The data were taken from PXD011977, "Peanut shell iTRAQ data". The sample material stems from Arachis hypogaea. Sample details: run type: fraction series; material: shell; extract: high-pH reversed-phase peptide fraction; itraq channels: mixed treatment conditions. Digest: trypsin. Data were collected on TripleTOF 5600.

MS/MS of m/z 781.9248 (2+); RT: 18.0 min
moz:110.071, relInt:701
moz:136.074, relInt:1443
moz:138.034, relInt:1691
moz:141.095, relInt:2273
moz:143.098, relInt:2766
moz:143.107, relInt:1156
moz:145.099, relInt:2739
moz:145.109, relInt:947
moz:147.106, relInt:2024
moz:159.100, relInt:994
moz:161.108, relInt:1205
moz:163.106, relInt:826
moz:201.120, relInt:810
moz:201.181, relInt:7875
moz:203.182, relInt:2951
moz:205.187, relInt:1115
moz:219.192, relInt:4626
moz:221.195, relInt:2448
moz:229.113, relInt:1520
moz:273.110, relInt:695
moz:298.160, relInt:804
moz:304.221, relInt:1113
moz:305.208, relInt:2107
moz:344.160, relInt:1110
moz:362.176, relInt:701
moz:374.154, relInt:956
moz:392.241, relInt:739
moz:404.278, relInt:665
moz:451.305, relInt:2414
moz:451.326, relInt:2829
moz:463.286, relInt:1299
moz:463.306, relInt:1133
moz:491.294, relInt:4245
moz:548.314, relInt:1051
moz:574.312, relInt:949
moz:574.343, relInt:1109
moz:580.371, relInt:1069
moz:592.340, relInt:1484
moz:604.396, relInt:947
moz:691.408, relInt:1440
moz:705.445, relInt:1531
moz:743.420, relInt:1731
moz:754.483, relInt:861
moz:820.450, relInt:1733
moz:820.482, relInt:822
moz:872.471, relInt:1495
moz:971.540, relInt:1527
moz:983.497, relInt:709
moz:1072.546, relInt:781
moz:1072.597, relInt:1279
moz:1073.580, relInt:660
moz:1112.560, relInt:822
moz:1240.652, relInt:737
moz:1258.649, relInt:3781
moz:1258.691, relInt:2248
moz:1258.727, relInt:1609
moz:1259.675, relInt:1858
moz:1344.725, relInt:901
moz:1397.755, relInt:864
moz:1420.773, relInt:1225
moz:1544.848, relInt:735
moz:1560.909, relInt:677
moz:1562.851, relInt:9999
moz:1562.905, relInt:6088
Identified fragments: y1 +K[iTRAQ8plex] (451.33), y2 +E (580.37), y3 +Y (743.42), y4 +E (872.47), y5 +V (971.54), y6 +T (1072.60), b1 +[iTRAQ8plex]-W (491.29), b2 +T (592.34), b3 +V (691.41), b4 +E (820.45), b5 +Y (983.50), b6 +E (1112.56), imm Y (136.07)
Matches:
1. [iTRAQ8plex]-WTVEYEK[iTRAQ8plex], probability 99%
Mods: an iTRAQ 8-plex tag on the N-terminus and an iTRAQ 8-plex tag on K7
Formula: C59[13C]14H111N15[15N]2O20
Monoisotopic mass: 1561.8602 Da
Mass error: -16.1 ppm
Intensity explained: 19%
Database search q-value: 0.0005
Measured neutral mass: 1561.835 Da
Residues whose order the peaks leave open: none